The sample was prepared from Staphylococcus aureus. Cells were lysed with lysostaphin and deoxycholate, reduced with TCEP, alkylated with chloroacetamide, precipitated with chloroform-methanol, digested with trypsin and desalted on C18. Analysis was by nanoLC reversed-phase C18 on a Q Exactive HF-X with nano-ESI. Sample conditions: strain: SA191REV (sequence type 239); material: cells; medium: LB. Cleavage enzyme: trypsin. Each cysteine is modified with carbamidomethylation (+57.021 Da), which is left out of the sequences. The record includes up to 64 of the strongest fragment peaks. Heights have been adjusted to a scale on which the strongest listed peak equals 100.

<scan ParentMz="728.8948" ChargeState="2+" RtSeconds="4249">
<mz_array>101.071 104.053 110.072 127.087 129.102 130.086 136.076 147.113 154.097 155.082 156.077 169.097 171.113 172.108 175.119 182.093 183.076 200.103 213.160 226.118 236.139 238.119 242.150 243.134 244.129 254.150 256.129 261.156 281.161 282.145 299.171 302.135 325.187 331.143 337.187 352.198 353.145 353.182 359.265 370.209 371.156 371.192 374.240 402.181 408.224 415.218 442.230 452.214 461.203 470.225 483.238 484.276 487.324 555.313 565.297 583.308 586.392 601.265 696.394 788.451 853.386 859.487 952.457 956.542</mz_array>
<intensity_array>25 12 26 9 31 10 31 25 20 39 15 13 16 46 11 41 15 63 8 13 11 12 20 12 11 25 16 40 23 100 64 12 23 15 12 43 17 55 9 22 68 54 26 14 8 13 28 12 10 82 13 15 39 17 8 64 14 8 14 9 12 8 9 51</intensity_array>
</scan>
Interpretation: QAVAMPASDVIINK, high, 99%
Chemical formula: C63H109N17O20S
Calculated monoisotopic mass: 1455.7755 Da
Explained intensity: 70%
Cleavages seen: 11 of 13
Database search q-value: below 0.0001
Observed mass: 1455.775 Da
Peak identities: y1 147.113; y2 261.156; y3 374.240; y4 487.324; y5 586.392; y7 788.451; y8 859.487; y9 956.542; b2 200.103; b3 299.171; b4 370.209; y1-H2O 129.102; y1-NH3 130.086; y2-NH3 244.129; b2-H2O 182.093; b2-NH3 183.076; b3-H2O 281.161; b3-NH3 282.145; b4-H2O 352.198; b4-NH3 353.182; b5-H2O 483.238; b9-H2O 853.386; b10-H2O 952.457; a1 101.071; a2 172.108; int. PA 169.097; int. AV 171.113; int. VI 213.160; int. PAS-H2O 238.119; int. AVA 242.150; int. PAS 256.129; int. SDV 302.135; int. PASD 371.156; int. SDVI 415.218; int. PASDV 470.225; int. PASDVI 583.308; imm(M) 104.053